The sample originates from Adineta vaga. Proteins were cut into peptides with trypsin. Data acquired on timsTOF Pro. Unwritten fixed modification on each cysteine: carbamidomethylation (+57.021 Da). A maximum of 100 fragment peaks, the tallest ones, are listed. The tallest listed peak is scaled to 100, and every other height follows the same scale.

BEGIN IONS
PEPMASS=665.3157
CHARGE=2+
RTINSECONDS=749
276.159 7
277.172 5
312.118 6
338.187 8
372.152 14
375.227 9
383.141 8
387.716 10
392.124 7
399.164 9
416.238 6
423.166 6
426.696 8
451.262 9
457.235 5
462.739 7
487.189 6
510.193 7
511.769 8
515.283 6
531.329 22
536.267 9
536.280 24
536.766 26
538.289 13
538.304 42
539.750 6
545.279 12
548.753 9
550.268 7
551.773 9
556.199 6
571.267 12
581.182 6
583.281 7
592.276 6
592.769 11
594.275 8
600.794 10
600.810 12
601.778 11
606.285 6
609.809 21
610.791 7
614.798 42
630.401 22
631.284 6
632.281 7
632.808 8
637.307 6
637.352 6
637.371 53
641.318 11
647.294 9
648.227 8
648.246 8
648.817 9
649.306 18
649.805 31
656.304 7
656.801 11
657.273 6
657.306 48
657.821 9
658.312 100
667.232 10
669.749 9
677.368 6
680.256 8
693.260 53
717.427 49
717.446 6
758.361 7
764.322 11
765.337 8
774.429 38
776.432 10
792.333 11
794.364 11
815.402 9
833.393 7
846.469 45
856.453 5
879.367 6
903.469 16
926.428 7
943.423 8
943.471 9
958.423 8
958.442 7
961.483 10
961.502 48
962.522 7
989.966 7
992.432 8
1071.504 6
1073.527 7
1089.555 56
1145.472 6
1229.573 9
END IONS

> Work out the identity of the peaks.
y2 338.187
y3 451.262
y4 538.304
y5 637.371
y6 774.429
y6++ 387.716
y7 903.469
y10++ 609.809
b5 556.199
b6 693.260
b7 792.333
b8 879.367
b9 992.432
y10-H2O++ 600.794
parent-H2O++ 656.304
parent-NH3++ 656.801

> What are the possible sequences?
(pyro)-QNNSEHVSLYR (0.99)

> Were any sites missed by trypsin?
No.

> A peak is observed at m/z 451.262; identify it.
At m/z 451.262 the ion is y3, which denotes the last 3 residues (LYR), charge 1+.

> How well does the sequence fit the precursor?
We calculate m/z 665.3127, so the error is +4.4 ppm.